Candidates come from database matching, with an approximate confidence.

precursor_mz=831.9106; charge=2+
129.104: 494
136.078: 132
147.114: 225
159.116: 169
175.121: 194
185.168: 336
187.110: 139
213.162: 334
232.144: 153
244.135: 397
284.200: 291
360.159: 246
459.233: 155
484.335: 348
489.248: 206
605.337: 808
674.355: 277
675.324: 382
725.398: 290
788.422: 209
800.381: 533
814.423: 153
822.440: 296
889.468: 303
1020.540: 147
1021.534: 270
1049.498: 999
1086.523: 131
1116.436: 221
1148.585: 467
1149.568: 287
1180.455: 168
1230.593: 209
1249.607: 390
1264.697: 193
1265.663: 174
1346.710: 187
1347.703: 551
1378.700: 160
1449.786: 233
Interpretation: IGNETVC[Carbamidomethyl]TLWQEGR 65%; LGNETVC[Carbamidomethyl]TLWQEGR 35%
Assignments, taking the likeliest candidate:
mz,ion
175.121,y1
232.144,y2
489.248,y4
675.324,y5
788.422,y6
889.468,y7
1049.498,y8
1148.585,y9
1249.607,y10

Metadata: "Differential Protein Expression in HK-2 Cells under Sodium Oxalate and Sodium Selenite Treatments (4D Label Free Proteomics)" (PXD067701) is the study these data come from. Organism: Homo sapiens. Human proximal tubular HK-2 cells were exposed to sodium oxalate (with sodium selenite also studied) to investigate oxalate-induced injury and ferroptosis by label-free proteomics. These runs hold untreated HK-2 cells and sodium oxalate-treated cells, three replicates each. Conditions of this sample: strain: HK-2; material: cells. enzyme=trypsin. The instrument in this experiment was Q Exactive; ions were fragmented by HCD.